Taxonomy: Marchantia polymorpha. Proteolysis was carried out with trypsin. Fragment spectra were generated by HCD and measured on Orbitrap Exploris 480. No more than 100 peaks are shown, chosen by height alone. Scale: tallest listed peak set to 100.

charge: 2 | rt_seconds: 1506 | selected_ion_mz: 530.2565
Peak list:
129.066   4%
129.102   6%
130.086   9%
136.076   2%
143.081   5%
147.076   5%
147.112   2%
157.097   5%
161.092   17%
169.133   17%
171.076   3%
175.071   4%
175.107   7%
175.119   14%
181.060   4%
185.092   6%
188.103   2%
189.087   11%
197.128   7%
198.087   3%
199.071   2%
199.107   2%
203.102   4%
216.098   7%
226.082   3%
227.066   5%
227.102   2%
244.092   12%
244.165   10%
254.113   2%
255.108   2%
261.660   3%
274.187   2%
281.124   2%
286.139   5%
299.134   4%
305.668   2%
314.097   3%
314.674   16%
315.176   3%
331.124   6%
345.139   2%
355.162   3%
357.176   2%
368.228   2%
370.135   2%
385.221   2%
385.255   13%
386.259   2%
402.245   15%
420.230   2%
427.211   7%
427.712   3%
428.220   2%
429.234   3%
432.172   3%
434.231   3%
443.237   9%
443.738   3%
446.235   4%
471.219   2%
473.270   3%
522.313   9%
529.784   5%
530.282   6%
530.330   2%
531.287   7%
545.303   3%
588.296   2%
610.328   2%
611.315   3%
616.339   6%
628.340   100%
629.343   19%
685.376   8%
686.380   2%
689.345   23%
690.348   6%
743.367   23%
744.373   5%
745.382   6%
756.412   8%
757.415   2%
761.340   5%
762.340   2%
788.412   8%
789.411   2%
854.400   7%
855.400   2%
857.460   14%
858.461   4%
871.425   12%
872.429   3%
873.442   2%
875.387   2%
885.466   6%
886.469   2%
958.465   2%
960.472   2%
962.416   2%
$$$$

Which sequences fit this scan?
TSQDPEGAVR - almost certain

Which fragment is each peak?
int(GA) 129.066, a2 161.092, b2-H2O 171.076, y1 175.119, int(SQ-CO) 188.103, b2 189.087, int(SQ-H2O) 198.087, int(PE-CO) 199.107, int(SQ) 216.098, int(PE) 227.102, int(QD) 244.092, y2 274.187, b3-H2O 299.134, y6-H2O 2+ 305.668, y6 2+ 314.674, y6 2+ 13C 315.176, int(SQD) 331.124, int(PEGA) 355.162, int(EGAV) 357.176, y4-NH3 385.221, y4 402.245, y8-H2O 2+ 427.211, y8-H2O 2+ 13C 427.712, b4 432.172, y9-NH3 2+ 471.219, y6-H2O 610.328, y6-NH3 611.315, y6 628.340, y6 13C 629.343, y7 743.367, y7 13C 744.373, y8-NH3 854.400, y8-NH3 13C 855.400, y8 871.425, y8 13C 872.429, y9 958.465